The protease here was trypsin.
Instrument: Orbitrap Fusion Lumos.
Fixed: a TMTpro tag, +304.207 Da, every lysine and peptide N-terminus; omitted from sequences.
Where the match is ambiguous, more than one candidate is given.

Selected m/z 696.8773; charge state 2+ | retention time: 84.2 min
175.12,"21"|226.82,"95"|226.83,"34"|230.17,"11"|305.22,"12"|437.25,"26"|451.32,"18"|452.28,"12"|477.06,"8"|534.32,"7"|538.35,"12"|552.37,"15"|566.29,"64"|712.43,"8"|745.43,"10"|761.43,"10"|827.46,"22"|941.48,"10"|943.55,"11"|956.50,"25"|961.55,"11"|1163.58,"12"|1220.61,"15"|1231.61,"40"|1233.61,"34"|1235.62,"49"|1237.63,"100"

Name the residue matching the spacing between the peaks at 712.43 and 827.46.
Peak-to-peak difference 115.03; matches aspartate (D), residue mass 115.03.

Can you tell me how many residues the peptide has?
It has 8 residues.

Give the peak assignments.
175.12 y1
305.22 whole tag
437.25 y3
452.28 b1
566.29 y4
712.43 b3
827.46 b4
941.48 y7
956.50 b5

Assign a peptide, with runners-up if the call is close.
1. FLFDEYVR - 99%

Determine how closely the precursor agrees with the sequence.
Using the theoretical m/z of 696.8778, one obtains an error of -0.7 ppm.

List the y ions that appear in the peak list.
y1, y3, y4 and y7.